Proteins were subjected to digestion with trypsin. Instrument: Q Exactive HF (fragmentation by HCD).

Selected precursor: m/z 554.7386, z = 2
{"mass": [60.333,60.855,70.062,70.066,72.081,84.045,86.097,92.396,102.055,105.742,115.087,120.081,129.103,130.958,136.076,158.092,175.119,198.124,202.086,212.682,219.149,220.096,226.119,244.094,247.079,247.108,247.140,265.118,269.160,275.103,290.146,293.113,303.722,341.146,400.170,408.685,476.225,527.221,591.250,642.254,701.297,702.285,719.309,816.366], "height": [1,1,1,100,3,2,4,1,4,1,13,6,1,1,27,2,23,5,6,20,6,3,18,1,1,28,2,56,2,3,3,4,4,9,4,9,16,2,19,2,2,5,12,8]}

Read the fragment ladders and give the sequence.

For the precursor at m/z 554.7386 in charge state 2+, the neutral mass is 1107.463 Da.

From the C-terminus, the y series, with water plus one proton (19.018) as its origin:
y1 175.119: +156.101 = R
y2 290.146: +115.027 = D
y3 476.225: +186.079 = W
y4 591.250: +115.025 = D
y5 719.309: +128.059 = Q
y6 816.366: +97.057 = P
MH+ - last y ion: 292.10 = a gap, perhaps E + Y

Combined: (292.10 Da)PQDWDR. These steps give only the mass of each gap.

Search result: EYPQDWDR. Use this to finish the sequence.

292.10 = EY (calculated 292.106)
Peptide mass: 1107.462 Da (calculated).

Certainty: 99%
Fragment assignments:
| m/z | ion |
|---|---|
| 70.066 | imm. P |
| 265.118 | a2 |
| 136.076 | imm. Y |
| 175.119 | y1 |
| 591.250 | y4 |
| 226.119 | int PQ |
| 476.225 | y3 |
| 719.309 | y5 |
| 408.685 | y6++ |
| 341.146 | int PQD |
| 816.366 | y6 |
| 198.124 | int PQ-CO |
| 702.285 | y5-NH3 |
| 102.055 | a1 |
| 293.113 | b2 |
| 400.170 | y6-NH3++ |
| 275.103 | b2-H2O |
| 290.146 | y2 |
| 84.045 | imm. E-H2O |
| 158.092 | y1-NH3 |
| 701.297 | y5-H2O |
| 642.254 | int PQDWD |
| 527.221 | int PQDW |
| 244.094 | int QD |